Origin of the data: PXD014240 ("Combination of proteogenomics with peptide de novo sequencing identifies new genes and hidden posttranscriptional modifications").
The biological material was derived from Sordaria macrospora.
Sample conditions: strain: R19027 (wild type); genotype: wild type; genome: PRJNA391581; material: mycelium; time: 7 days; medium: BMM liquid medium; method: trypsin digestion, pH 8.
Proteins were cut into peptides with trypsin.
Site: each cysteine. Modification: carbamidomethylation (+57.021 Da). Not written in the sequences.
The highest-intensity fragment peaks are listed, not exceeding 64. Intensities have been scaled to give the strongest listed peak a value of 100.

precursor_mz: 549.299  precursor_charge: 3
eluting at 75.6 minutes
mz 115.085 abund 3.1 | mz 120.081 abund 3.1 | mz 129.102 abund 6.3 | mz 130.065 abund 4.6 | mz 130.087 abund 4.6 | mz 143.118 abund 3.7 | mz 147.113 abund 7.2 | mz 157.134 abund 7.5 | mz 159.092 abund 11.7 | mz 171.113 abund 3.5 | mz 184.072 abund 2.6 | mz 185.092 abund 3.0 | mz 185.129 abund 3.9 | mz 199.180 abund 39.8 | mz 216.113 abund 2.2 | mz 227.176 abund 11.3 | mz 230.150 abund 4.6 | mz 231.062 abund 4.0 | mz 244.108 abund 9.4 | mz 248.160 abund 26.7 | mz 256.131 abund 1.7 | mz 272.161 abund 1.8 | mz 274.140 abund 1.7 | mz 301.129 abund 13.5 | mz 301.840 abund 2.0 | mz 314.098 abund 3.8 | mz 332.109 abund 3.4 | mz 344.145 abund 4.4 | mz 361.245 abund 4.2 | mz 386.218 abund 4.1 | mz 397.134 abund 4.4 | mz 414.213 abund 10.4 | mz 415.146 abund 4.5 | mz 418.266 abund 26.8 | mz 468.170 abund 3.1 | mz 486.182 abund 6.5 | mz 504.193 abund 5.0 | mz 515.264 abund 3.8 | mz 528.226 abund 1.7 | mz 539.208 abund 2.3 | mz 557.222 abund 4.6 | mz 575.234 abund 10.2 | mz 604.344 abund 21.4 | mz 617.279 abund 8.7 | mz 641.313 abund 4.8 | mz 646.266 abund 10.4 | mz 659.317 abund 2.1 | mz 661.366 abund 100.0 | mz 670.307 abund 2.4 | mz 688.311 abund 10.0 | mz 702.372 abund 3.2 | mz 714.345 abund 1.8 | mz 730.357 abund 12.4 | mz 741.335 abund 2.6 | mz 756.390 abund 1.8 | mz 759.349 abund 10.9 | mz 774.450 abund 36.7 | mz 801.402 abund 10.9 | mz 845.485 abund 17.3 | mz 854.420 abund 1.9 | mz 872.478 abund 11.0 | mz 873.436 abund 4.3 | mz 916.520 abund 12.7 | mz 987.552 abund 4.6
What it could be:
1. LIN(deam)DTTAAALGWGITK (probable, 90%)
Modified residues: deamidation on N3 | Molecular formula: C74H120N18O24 | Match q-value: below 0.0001 | From protein: Heat shock protein Hsp88 (SMACR_01721, A0A8S8ZYJ1) | Protein positions: 169-184 | Taxon: Sordaria macrospora | Precursor neutral mass: 1644.875 Da
Peak labels: {"y1": 147.113, "y2": 248.160, "y3": 361.245, "y4": 418.266, "y5": 604.344, "y6": 661.366, "y7": 774.450, "y8": 845.485, "y9": 916.520, "y10": 987.552, "b2": 227.176, "b6": 659.317, "b7": 730.357, "b8": 801.402, "y1-H2O": 129.102, "y1-NH3": 130.087, "y2-H2O": 230.150, "b6-H2O": 641.313, "b9-H2O": 854.420, "a2": 199.180, "int LG-CO": 143.118, "int AL-CO": 157.134, "int LG": 171.113, "int AL": 185.129, "int GW-CO": 216.113, "int N(deam)D": 231.062, "int GW": 244.108, "int TTA-H2O": 256.131, "int GIT": 272.161, "int TTA": 274.140, "int GWG": 301.129, "int N(deam)DT-H2O": 314.098, "int N(deam)DT": 332.109, "int IN(deam)D": 344.145, "int LGWG": 414.213, "immonium W": 159.092}